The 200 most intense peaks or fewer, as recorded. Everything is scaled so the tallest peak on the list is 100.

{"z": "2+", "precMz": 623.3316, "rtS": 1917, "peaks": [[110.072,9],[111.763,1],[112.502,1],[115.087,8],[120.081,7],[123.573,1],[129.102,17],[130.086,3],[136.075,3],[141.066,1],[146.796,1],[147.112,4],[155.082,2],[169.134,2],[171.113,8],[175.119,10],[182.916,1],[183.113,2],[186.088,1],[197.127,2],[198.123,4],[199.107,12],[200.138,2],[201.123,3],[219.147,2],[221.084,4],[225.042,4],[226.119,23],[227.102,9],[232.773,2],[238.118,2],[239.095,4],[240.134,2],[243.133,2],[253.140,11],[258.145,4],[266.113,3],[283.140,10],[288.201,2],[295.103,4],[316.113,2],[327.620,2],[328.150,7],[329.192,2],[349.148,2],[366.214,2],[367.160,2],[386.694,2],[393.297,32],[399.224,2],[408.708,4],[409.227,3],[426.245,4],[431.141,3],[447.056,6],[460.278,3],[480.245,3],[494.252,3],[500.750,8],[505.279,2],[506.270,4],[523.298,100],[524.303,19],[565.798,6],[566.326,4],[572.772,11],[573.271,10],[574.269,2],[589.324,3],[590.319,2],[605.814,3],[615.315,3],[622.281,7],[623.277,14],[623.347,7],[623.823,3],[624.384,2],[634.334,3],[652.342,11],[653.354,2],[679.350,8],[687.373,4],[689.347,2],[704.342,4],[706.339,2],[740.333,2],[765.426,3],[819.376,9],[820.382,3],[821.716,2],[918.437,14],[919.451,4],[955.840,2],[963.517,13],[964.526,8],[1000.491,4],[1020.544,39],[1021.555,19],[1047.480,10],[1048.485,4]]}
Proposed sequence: PQGPTLEPPPGR (near certain)
Formula: C55H88N16O17
Protein: Histone-lysine N-methyltransferase 2D (KMT2D, O14686)
Taxon: Homo sapiens
Observed mass: 1244.649 Da
Matched peaks:
* 523.298 = y5
* 1020.544 = y10
* 226.119 = b2
* 1021.555 = y10 13C
* 524.303 = y5 13C
* 963.517 = y9
* 199.107 = int. PT
* 652.342 = y6
* 283.140 = b3
* 175.119 = y1
* 227.102 = int. EP
* 964.526 = y9 13C
* 171.113 = int. PT-CO
* 565.798 = y11-H2O 2+
* 198.123 = a2
* 426.245 = y4
* 506.270 = y5-NH3
* 765.426 = y7
* 266.113 = b3-NH3
* 634.334 = y6-H2O
* 706.339 = b7-NH3
* 329.192 = y3
* 155.082 = int. GP
* 243.133 = int. LE
* 186.088 = int. QG

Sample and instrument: The sample analysed here came from Homo sapiens. Cleaved with trypsin. Fragmented using HCD.